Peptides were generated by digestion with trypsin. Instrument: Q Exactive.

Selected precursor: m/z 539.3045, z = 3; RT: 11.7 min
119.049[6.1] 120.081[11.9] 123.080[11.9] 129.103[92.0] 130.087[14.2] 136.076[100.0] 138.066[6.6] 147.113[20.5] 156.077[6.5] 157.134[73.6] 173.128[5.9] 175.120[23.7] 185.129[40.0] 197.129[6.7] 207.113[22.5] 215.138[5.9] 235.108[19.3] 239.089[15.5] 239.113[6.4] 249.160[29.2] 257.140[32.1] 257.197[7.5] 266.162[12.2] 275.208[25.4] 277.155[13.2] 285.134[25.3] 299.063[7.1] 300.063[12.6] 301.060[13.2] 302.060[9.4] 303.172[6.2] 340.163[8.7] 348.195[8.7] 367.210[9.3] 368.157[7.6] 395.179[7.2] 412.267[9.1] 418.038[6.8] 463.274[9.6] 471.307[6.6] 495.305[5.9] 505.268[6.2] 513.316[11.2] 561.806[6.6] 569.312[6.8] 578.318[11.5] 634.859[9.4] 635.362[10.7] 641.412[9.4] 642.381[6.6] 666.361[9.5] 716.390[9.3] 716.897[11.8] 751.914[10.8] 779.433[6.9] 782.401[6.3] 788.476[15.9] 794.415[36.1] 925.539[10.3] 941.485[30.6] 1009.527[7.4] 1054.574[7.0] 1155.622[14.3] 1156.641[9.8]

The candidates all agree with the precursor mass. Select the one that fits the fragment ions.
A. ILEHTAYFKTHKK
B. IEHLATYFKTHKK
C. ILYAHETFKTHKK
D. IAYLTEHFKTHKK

Answer D: IAYLTEHFKTHKK.

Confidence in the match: 0.99
Peak labels: 147.113 (y1); 275.208 (y2); 412.267 (y3); 513.316 (y4); 641.412 (y5); 788.476 (y6); 925.539 (y7); 463.274 (y7++); 1054.574 (y8); 1155.622 (y9); 578.318 (y9++); 634.859 (y10++); 716.390 (y11++); 751.914 (y12++); 185.129 (b2); 348.195 (b3); 129.103 (y1-H2O); 130.087 (y1-NH3); 257.197 (y2-H2O); 495.305 (y4-H2O); 569.312 (y9-H2O++); 157.134 (a2); 197.129 (int(LT-H2O)); 207.113 (int(AY-CO)); 215.138 (int(LT)); 235.108 (int(AY)); 239.113 (int(TH)); 249.160 (int(YL-CO)); 257.140 (int(HF-CO)); 266.162 (int(HK)); 277.155 (int(YL)); 285.134 (int(HF)); 367.210 (int(KTH)); 368.157 (int(TEH)); 120.081 (imm(F)); 136.076 (imm(Y)); 635.362 (y10++ isotope); 716.897 (y11++ isotope)